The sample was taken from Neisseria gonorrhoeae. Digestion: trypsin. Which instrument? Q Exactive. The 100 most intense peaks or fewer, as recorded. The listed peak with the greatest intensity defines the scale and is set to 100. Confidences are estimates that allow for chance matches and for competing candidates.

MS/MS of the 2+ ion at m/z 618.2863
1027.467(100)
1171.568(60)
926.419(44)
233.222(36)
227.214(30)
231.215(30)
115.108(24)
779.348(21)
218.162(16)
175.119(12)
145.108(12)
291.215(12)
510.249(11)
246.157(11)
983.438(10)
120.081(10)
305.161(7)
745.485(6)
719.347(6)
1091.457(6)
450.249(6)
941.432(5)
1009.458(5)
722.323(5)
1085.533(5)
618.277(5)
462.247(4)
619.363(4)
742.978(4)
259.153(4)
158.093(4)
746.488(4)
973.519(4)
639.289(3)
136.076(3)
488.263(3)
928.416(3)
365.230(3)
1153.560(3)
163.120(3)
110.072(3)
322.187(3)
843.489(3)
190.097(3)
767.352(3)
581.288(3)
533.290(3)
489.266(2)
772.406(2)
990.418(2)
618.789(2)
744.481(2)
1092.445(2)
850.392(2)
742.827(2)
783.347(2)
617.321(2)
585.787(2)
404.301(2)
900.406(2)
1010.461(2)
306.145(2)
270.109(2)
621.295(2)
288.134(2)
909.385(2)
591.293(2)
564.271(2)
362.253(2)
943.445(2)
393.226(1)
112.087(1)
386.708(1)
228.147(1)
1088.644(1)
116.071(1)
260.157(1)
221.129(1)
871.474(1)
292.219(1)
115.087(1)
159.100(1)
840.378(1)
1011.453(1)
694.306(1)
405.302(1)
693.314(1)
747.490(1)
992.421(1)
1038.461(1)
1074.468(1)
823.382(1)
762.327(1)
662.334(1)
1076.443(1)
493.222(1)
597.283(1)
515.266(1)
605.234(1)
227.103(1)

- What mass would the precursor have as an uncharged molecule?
  1234.558 Da, found by subtracting 1.00728 from the m/z and multiplying the difference by 2.

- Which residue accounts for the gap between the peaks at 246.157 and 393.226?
  The peaks are 147.069 apart, matching phenylalanine (F) with residue mass 147.068.

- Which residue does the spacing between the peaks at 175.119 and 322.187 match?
  The spacing comes out at 147.068. That corresponds to phenylalanine (F), residue mass 147.068.

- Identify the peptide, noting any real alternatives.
  (+144.10)-TFGM(+15.99)EGMFR
Confidence: 98%

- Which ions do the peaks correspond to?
    112.087 imm R-NH3
  115.108 reporter ion
  120.081 imm F
  145.108 intact tag
  158.093 y1-NH3
  175.119 y1
  218.162 a1
  246.157 b1
  305.161 y2-NH3
  322.187 y2
  365.230 a2
  393.226 b2
  450.249 b3
  493.222 y4-NH3
  510.249 y4
  597.283 b4
  639.289 y5
  719.347 b6-CH4SO
  779.348 y7-CH4SO
  783.347 b6
  850.392 b7-CH4SO
  926.419 y8-CH4SO
  990.418 y8